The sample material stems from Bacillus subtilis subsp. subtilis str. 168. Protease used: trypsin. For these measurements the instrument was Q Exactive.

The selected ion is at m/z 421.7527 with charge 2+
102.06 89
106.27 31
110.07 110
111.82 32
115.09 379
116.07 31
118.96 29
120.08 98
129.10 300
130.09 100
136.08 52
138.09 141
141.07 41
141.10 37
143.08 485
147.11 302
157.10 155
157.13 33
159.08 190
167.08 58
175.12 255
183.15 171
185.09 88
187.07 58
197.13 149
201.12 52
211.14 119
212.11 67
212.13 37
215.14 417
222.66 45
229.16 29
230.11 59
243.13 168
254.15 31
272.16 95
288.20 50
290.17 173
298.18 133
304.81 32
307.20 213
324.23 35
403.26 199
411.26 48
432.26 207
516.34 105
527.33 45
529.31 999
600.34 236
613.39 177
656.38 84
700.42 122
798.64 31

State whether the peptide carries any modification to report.
Yes, the peptide is modified: methylation on E7.

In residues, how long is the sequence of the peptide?
Its length is 8 residues.

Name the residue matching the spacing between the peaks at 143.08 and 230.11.
The peaks are 87.03 apart, matching serine (S) with residue mass 87.03.

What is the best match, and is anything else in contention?
AASPIIE[+14.0157]K 90%

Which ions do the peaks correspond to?
y1 at 147.11, y2 at 290.17, y3 at 403.26, y4 at 516.34, y5 at 613.39, y5²⁺ at 307.20, y6 at 700.42, b2 at 143.08, b3 at 230.11, y1-H2O at 129.10, y1-NH3 at 130.09, y2-H2O at 272.16, a2 at 115.09, int(SPI) at 298.18, int(PII) at 324.23, int(SPII) at 411.26

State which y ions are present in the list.
y1, y2, y3, y4, y5 and y6.

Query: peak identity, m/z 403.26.
m/z 403.26, ion y3, the last 3 residues (IEK), charge 1+.

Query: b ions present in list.
b2 and b3.

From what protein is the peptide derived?
Large ribosomal subunit protein uL22 (rplV, P42060), residues 42 to 49.